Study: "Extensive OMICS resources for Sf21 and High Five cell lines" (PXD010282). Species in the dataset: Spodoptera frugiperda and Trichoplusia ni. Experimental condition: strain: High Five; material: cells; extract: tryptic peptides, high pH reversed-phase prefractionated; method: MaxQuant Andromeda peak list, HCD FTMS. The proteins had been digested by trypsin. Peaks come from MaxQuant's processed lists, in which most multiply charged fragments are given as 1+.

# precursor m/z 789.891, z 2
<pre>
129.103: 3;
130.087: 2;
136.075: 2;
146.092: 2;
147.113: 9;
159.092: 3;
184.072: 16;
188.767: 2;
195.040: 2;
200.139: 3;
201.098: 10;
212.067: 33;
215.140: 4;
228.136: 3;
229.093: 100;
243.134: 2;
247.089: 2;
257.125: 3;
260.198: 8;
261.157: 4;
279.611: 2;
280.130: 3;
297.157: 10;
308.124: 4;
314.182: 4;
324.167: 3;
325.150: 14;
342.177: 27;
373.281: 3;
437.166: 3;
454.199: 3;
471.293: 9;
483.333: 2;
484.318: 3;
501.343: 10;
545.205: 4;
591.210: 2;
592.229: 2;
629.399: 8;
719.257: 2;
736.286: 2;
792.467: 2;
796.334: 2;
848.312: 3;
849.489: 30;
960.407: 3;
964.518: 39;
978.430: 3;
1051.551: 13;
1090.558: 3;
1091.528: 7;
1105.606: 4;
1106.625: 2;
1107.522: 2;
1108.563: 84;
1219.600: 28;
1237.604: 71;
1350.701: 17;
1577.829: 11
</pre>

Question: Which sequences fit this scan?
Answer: {"NNIEGSN(deam)GYQQLLK": "near certain, 99%"}

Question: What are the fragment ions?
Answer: 129.103 y1-H2O | 130.087 y1-NH3 | 136.075 imm Y | 147.113 y1 | 200.139 internal NI-CO | 201.098 a2 | 212.067 b2-NH3 | 215.140 internal IE-CO | 228.136 internal NI | 229.093 b2 | 243.134 internal IE | 257.125 internal QQ | 260.198 y2 | 314.182 a3 | 324.167 b3-H2O | 325.150 b3-NH3 | 342.177 b3 | 373.281 y3 | 454.199 b4-NH3 | 483.333 y4-H2O | 484.318 y4-NH3 | 501.343 y4 | 629.399 y5 | 792.467 y6 | 849.489 y7 | 964.518 y8 | 1051.551 y9 | 1090.558 y10-H2O | 1091.528 y10-NH3 | 1108.563 y10 | 1219.600 y11-H2O | 1237.604 y11 | 1350.701 y12